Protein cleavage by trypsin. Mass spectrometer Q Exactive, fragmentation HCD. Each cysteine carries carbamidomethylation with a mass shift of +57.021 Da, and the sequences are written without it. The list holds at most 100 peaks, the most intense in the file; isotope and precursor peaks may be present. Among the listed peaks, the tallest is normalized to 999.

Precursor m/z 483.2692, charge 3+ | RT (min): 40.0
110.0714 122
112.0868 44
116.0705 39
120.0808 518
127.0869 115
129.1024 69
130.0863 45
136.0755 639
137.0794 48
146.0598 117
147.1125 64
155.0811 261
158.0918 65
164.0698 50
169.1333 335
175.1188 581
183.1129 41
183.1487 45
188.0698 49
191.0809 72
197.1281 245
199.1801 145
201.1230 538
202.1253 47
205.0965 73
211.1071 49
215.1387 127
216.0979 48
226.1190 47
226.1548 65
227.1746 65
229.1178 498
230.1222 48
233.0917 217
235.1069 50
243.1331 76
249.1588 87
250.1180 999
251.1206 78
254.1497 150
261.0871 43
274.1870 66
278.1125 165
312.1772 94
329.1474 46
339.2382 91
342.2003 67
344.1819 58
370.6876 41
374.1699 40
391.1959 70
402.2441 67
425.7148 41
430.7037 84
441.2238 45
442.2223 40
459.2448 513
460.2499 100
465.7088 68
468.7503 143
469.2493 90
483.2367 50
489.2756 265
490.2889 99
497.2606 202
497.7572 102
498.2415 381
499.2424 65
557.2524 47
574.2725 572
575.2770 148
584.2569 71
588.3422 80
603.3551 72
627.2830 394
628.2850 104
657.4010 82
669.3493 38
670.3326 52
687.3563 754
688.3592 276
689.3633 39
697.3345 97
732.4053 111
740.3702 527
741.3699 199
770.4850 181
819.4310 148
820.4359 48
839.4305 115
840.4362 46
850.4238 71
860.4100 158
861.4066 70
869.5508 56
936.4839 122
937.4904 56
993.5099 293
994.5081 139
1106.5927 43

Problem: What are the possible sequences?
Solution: VELLGPVLEGHER [99%]

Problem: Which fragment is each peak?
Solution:
ion	m/z
immonium H	110.0714
immonium R-NH3	112.0868
y1-NH3	158.0918
y1	175.1188
a2	201.1230
a2 isotope	202.1253
b2-H2O	211.1071
b2	229.1178
b2 isotope	230.1222
GPV internal	254.1497
b3	342.2003
y6++	370.6876
y3	441.2238
y8++	468.7503
y8++ isotope	469.2493
y9++	497.2606
y4	498.2415
y4 isotope	499.2424
y5	627.2830
y5 isotope	628.2850
y6	740.3702
y6 isotope	741.3699
y7	839.4305
y7 isotope	840.4362
y8	936.4839
y8 isotope	937.4904
y9	993.5099
y9 isotope	994.5081
y10	1106.5927

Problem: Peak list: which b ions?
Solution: b2 and b3.

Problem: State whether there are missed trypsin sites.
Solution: None were missed.